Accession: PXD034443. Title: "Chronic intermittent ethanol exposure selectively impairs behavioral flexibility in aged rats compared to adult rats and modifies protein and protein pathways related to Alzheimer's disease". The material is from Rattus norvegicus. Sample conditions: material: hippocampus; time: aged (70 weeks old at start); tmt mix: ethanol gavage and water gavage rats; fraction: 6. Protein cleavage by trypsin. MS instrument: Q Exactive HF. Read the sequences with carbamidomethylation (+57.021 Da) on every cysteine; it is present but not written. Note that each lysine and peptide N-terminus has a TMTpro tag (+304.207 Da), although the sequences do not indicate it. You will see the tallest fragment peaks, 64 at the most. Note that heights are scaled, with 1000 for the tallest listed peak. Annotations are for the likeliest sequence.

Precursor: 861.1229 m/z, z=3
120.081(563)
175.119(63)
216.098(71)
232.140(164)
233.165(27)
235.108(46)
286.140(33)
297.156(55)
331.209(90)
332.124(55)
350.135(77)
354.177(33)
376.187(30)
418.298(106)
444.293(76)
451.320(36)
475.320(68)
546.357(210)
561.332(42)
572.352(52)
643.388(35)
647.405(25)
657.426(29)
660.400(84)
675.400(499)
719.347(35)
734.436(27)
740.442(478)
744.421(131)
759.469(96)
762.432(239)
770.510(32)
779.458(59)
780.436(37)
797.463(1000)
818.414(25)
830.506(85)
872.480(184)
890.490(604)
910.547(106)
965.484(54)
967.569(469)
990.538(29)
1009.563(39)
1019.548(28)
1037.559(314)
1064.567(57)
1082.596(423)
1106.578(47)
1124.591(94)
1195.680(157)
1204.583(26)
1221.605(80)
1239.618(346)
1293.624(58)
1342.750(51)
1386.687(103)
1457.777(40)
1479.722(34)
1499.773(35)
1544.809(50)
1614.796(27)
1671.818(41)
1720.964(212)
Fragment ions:
- y1 +R, 175.119
- y2 +G, 232.140
- y3 +V, 331.209
- y4 +I, 444.293
- y5 +Q, 572.352
- y6 +A, 643.388
- y7 +P, 740.442
- y8 +G, 797.463
- y9 +L, 910.547
- y10 +G, 967.569
- y11 +D, 1082.596
- y12 +L, 1195.680
- y13 +F, 1342.750
- y14 +D, 1457.777
- y15 +S, 1544.809
- b1 +L, 418.298
- b2 +G, 475.320
- b3 +A, 546.357
- b4 +E, 675.400
- b5 +S, 762.432
- b6 +Q, 890.490
- b7 +F, 1037.559
- b8 +S, 1124.591
- b9 +D, 1239.618
- b10 +F, 1386.687
- b11 +L, 1499.773
- b12 +D, 1614.796
- b13 +G, 1671.818
- y8-NH3, 780.436
- b5-H2O, 744.421
- b6-H2O, 872.480
- b7-H2O, 1019.548
- b8-H2O, 1106.578
- b9-H2O, 1221.605
- a4, 647.405
- a5, 734.436
- a7, 1009.563
- internal-SQ, 216.098
- internal-FS, 235.108
- internal-LDG, 286.140
- internal-PAQ, 297.156
- internal-FSD-H2O, 332.124
- internal-FSD, 350.135
- internal-GPAQ, 354.177
- internal-DFL, 376.187
- imm(F), 120.081
Call: LGAESQFSDFLDGLGPAQIVGR (near certain, 99%)
Chemical formula: C109[13C]7H182N28[15N]2O36
Monoisotopic mass: 2580.3509 Da
Backbone bonds with an ion: 21 of 21
Protein match: Regulating synaptic membrane exocytosis protein 3 (Rims3, Q9JIR3)
Protein positions: 127-148
Protein's organism: Rattus norvegicus
Neutral mass: 2580.347 Da
Order taken from the database: none